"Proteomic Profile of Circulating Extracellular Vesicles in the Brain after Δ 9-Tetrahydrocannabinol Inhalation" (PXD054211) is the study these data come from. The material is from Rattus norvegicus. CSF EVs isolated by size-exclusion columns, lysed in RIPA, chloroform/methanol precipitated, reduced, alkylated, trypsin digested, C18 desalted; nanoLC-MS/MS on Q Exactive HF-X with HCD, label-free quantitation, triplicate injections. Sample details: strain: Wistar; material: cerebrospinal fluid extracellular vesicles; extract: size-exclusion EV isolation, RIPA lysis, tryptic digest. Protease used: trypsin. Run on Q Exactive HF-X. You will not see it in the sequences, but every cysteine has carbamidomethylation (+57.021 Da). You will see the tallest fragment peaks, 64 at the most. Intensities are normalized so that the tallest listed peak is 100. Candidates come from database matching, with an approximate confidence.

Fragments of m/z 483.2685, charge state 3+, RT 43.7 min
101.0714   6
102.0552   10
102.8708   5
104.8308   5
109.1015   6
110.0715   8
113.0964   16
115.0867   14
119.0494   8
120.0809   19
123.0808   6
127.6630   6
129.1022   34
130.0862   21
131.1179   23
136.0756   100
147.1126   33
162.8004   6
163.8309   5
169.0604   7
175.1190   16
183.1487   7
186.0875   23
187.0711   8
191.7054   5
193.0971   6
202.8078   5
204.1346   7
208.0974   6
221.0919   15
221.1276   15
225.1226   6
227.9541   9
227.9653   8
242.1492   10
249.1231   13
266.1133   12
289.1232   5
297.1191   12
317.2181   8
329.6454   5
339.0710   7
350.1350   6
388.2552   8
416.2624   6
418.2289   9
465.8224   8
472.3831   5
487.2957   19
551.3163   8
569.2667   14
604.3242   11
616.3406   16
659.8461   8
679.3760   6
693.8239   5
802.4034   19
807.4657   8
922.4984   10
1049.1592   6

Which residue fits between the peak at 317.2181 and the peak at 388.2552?
The spacing comes out at 71.0371. That corresponds to alanine (A), residue mass 71.0371.

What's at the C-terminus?
Residue: lysine (K).

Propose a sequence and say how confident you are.
LQGQVDKQYAGLK
Certainty: 99%
Other possibilities: none found

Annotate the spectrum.
101.0714 -> Q immonium, 129.1022 -> y1-H2O, 130.0862 -> y1-NH3, 136.0756 -> Y immonium, 147.1126 -> y1, 225.1226 -> b2-NH3, 242.1492 -> b2, 317.2181 -> y3, 388.2552 -> y4, 551.3163 -> y5, 679.3760 -> y6, 807.4657 -> y7, 922.4984 -> y8

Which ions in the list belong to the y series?
y1, y3, y4, y5, y6, y7 and y8.

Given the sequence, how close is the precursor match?
The error is +0.4 ppm, given a calculated m/z of 483.2683.